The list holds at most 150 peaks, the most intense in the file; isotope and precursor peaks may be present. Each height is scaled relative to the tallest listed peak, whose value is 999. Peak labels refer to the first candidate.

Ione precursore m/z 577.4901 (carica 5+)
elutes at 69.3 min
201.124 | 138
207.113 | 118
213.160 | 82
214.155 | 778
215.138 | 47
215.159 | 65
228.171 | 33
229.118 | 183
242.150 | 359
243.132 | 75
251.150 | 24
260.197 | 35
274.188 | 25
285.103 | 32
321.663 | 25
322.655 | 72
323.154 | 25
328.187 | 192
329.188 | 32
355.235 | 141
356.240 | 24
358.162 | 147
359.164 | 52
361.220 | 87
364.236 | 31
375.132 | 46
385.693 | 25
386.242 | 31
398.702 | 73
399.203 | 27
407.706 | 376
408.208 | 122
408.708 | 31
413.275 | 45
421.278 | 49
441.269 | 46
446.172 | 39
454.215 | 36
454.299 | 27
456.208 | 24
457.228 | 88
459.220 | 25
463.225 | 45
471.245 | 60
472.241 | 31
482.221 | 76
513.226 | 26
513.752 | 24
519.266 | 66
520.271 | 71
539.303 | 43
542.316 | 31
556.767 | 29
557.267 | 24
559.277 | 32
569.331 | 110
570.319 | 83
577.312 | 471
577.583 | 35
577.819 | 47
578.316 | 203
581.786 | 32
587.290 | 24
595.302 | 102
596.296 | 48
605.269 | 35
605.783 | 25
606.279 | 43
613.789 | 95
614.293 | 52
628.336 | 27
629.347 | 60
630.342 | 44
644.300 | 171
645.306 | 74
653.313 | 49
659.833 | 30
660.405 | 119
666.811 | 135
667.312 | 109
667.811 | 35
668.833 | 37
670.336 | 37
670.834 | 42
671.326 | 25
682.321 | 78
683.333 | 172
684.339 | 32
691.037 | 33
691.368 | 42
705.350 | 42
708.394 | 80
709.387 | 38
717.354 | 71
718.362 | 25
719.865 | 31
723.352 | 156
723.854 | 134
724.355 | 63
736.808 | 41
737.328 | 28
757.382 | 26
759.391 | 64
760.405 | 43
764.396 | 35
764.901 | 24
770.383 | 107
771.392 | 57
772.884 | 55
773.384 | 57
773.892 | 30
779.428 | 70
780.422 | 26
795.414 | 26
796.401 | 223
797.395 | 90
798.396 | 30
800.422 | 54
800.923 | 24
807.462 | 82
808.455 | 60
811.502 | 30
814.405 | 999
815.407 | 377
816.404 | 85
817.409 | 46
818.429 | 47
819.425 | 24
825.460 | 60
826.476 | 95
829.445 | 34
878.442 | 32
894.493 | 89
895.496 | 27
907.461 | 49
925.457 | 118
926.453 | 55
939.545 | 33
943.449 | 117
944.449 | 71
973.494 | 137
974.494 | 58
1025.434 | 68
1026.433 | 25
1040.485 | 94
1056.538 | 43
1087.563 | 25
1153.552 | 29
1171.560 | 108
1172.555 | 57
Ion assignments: y5 at 587.290; y8 +GPH at 878.442; y10^2 +SF at 556.767; y11^2 +N at 613.789; y12^2 +L at 670.336; y13^2 +V at 719.865; b2 +M(+15.99)H at 285.103; b8 at 1025.434; b8^2 at 513.226; b11^2 +PPL at 666.811; b12^2 +L at 723.352; b13^2 +V at 772.884; b14^2 +L at 829.445; y2-18 at 228.171; y11-17^2 at 605.269; y10^2 isotope at 557.267; y11^2 isotope at 614.293; b11^2 isotope at 667.312; b11^2 2nd isotope at 667.811; y12^2 isotope at 670.834; b12^2 isotope at 723.854; b12^2 2nd isotope at 724.355; b13^2 isotope at 773.384; b13^2 2nd isotope at 773.892; b8 isotope at 1026.433
Suggested sequence: M(+15.99)HEQQFAHPPLLVLNSFGPHGM(+15.99)HVK (strong, 90%)
Modified residues: oxidation on M1 and oxidation on M22
Molecular formula: C130H195N37O34S2
Calculated monoisotopic mass: 2882.4109 Da
Error: +1.1 ppm
Share of listed intensity explained: 11%
Bonds covered: 9 of 24
Taxon: Homo sapiens
Stretches of unproven order: M1-H2, E3-H8, P9-L11, S16-F17, G18-H20, G21-K25

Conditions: Organism(s): Homo sapiens. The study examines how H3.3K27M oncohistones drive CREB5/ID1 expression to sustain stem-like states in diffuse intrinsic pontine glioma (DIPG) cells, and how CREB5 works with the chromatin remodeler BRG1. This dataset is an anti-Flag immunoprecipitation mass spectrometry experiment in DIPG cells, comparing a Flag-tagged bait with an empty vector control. Recorded for this sample: material: cells; extract: anti-Flag immunoprecipitation. The proteins had been digested by trypsin. Fragment spectra were generated by HCD and measured on Q Exactive HF.